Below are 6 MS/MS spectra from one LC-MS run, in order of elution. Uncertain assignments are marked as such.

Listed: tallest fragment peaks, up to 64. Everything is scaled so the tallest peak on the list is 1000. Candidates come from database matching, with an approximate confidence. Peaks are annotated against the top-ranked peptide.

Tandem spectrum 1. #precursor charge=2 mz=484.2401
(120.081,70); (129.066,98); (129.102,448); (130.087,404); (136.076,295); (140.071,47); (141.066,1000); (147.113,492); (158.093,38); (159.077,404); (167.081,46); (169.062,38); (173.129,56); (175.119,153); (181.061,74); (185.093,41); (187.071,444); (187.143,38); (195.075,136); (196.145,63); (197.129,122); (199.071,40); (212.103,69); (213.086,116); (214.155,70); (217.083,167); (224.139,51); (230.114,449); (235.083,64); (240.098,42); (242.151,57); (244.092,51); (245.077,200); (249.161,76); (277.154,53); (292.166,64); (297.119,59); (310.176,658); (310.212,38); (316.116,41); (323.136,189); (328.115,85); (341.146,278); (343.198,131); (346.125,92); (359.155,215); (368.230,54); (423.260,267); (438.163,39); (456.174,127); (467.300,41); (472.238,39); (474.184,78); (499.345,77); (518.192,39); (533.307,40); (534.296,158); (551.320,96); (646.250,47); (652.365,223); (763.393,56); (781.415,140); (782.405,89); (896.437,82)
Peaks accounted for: 147.11 y1 +K; 310.18 y2 +Y; 423.26 y3 +I; 551.32 y4 +Q; 652.37 y5 +T; 781.42 y6 +E; 896.44 y7 +D; 187.07 b2 +AD; 316.12 b3 +E; 129.10 y1-18; 130.09 y1-17; 292.17 y2-18; 533.31 y4-18; 534.30 y4-17; 763.39 y6-18; 169.06 b2-18; 159.08 a2; 328.12 internal-DET-18; 341.15 internal-ETQ-18; 343.20 internal-TQI; 346.13 internal-DET; 359.16 internal-ETQ; 472.24 internal-ETQI; 474.18 internal-DETQ; 136.08 imm(Y)
Candidate sequences: {"ADETQIYK": "99%"}
Cleavages seen: 7 of 7
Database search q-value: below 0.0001
Protein: Glutamine synthetase (glnA, B4EZI4)
Measured neutral mass: 966.466 Da

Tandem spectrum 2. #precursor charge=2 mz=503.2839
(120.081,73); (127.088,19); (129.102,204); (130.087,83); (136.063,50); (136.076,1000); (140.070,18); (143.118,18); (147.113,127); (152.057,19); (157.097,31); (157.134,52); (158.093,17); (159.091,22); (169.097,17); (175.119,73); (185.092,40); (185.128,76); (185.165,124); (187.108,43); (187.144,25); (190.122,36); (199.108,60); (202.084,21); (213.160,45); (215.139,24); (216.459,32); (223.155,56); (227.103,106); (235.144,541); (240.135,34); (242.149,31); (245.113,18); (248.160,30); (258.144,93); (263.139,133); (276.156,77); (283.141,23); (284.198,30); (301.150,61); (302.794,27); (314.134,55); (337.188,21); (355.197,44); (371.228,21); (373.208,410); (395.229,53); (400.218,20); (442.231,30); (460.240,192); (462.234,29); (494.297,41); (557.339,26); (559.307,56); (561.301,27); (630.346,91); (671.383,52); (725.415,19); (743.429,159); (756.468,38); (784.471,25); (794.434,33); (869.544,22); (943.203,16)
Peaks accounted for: 147.11 y1 +K; 276.16 y2 +E; 373.21 y3 +P; 460.24 y4 +S; 559.31 y5 +V; 630.35 y6 +A; 743.43 y7 +L; 263.14 b2 +YV; 129.10 y1-18; 130.09 y1-17; 258.14 y2-18; 355.20 y3-18; 442.23 y4-18; 725.42 y7-18; 235.14 a2; 157.10 internal-SP-28; 157.13 internal-LA-28; 169.10 internal-VS-18; 185.09 internal-SP; 185.13 internal-LA; 185.17 internal-VL-28; 187.11 internal-VS; 199.11 internal-PE-28; 213.16 internal-VL; 227.10 internal-PE; 284.20 internal-VLA; 314.13 internal-SPE; 371.23 internal-LAVS; 136.08 imm(Y)
Candidate sequences: {"YVLAVSPEK": "99%"}
Cleavages seen: 7 of 8
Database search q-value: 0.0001
Protein: Phosphoribosylformylglycinamidine synthase (purL, B4EZW3)
Measured neutral mass: 1004.553 Da

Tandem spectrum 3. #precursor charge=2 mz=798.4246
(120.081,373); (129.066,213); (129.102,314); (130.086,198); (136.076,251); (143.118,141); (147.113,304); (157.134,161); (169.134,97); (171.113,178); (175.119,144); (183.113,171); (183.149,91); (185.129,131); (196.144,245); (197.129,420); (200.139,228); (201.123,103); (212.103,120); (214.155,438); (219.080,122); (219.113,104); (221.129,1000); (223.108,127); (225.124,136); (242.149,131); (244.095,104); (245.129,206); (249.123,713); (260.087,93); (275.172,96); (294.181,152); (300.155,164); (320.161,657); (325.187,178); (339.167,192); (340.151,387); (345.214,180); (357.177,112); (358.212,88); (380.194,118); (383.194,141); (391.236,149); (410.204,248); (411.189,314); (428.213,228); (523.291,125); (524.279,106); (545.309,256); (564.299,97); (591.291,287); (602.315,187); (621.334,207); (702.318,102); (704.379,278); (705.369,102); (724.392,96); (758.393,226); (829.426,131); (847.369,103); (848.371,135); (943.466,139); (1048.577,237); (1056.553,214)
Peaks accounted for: 147.11 y1 +K; 345.21 y3 +PT; 724.39 y6 +HEL; 1048.58 y9 +PNI; 249.12 b2 +TF; 320.16 b3 +A; 129.10 y1-18; 130.09 y1-17; 221.13 a2; 300.16 internal-AVE; 325.19 internal-PNI; 380.19 internal-IHE; 591.29 internal-PNIHE; 120.08 imm(F)
Candidate sequences: {"TFAVEPNIHELPTK": "90%"}
Cleavages seen: 6 of 13
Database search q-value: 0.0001
Protein: UDP-N-acetyl-D-mannosamine dehydrogenase (rffD, B4F1W0)
Measured neutral mass: 1594.835 Da
Probably co-isolated: QIDAILNAHGAQAFK (2+, m/z 798.93): 242.15 b2; 294.18 y2; 357.18 b3; 428.21 b4; 621.33 y6; 758.39 y7; 829.43 y8; 1056.55 y10

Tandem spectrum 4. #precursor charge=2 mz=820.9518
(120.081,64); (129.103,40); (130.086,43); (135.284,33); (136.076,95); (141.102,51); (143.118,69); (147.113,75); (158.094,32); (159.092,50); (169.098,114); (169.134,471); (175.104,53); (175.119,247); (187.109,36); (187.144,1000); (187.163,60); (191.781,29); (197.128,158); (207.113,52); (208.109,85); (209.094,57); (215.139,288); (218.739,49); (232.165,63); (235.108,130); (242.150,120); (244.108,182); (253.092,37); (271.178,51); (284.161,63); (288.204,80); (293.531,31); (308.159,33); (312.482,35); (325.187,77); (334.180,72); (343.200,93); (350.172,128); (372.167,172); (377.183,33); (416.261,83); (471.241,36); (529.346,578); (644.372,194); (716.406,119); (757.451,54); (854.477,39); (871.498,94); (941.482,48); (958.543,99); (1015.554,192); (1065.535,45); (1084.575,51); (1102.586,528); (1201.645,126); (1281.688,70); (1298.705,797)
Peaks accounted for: 175.12 y1 +R; 288.20 y2 +L; 416.26 y3 +Q; 529.35 y4 +L; 644.37 y5 +D; 757.45 y6 +I; 871.50 y7 +N; 1015.55 y9 +GS; 1102.59 y10 +S; 1201.65 y11 +V; 1298.71 y12 +P; 215.14 b2 +TL; 343.20 b3 +Q; 158.09 y1-17; 271.18 y2-17; 854.48 y7-17; 1084.58 y10-18; 1281.69 y12-17; 197.13 b2-18; 325.19 b3-18; 187.14 a2; 169.10 internal-VS-18; 187.11 internal-VS; 242.15 internal-LQ; 284.16 internal-PVS
Candidate sequences: {"TLQPVSGSNIDLQLR": "99%"}
Cleavages seen: 12 of 14
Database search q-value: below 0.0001
Protein: Bifunctional aspartokinase/homoserine dehydrogenase (metL, B4F180)
Measured neutral mass: 1639.889 Da

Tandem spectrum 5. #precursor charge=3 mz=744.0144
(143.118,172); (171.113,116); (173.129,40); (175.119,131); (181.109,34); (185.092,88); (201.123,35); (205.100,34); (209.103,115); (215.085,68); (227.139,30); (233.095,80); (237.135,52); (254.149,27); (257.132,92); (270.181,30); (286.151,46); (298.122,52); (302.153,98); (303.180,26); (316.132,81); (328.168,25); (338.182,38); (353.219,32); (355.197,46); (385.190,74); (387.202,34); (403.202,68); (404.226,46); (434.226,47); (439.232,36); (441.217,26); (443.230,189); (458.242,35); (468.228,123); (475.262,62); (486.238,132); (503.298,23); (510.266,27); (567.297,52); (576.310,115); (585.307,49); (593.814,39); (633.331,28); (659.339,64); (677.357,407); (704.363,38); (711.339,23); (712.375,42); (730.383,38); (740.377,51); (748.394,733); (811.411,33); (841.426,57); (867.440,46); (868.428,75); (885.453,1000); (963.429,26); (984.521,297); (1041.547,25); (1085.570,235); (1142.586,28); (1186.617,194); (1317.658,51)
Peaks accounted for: 175.12 y1 +R; 503.30 y4 +TNI; 963.43 y8; 885.45 b8; 867.44 b8-18
Candidate sequences: {"LTVEDIVDNMHEESDTNIR": "60%"}
Measured neutral mass: 2229.021 Da

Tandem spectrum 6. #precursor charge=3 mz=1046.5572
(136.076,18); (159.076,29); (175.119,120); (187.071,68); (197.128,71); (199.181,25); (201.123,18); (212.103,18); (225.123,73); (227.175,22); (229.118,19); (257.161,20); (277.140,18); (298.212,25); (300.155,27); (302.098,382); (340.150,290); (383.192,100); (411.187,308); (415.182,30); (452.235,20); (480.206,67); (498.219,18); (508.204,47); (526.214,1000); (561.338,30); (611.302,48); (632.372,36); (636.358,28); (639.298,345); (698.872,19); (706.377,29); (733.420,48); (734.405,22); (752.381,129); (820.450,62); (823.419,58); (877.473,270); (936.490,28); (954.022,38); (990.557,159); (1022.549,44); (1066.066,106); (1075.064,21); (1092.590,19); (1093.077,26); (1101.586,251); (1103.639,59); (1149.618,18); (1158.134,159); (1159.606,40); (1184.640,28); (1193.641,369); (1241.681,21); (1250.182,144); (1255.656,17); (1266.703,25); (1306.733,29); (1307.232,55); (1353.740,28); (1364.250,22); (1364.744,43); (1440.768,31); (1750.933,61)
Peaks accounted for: 175.12 y1 +R; 561.34 y5; 632.37 y6 +A; 733.42 y7 +T; 820.45 y8 +S; 877.47 y9 +G; 990.56 y10 +L; 1103.64 y11 +L; 1266.70 y12 +Y; 1353.74 y13 +S; 1440.77 y14 +S; 1750.93 y17 +PNV; 954.02 y18^2 +R; 1022.55 y19^2 +H; 1066.07 y20^2 +S; 1101.59 y21^2 +A; 1158.13 y22^2 +I; 1193.64 y23^2 +A; 1250.18 y24^2 +I; 1306.73 y25^2 +L; 1364.25 y26^2 +D; 225.12 b2 +[Gln->pyro-Glu]-QI; 340.15 b3 +D; 411.19 b4 +A; 526.21 b5 +D; 639.30 b6 +L; 752.38 b7 +I; 823.42 b8 +A; 1159.61 b22^2; 257.16 y2-17; 1093.08 y21-17^2; 1149.62 y22-17^2; 1184.64 y23-18^2; 1241.68 y24-17^2; 508.20 b5-18; 197.13 a2; 383.19 a4; 498.22 a5; 611.30 a6; 159.08 internal-AS; 187.07 internal-DA; 199.18 internal-LI-28; 201.12 internal-SI; 212.10 internal-PN; 227.18 internal-LI; 229.12 internal-ID; 298.21 internal-LIA; 300.16 internal-IDA; 302.10 internal-DAD; 415.18 internal-IDAD; 452.24 internal-ASHR; 136.08 imm(Y); 1307.23 y25^2 13C; 1364.74 y26^2 13C
Candidate sequences: {"[Gln->pyro-Glu]-QIDADLIAIASHRPNVSSYLLGSTASSIVR": "99%"}
Cleavages seen: 23 of 29
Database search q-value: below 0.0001
Protein: Universal stress protein (PMI1954, B4F0H2)
Measured neutral mass: 3136.650 Da

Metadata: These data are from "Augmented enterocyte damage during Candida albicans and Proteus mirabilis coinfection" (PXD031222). Organisms in this study: Candida albicans and Proteus mirabilis HI4320. The sample: strain: HI4320; medium: KBM cell culture medium; treatment: none (unconditioned medium); time: 5 h. Proteolysis: trypsin. The experiment used Q Exactive HF as its mass spectrometer.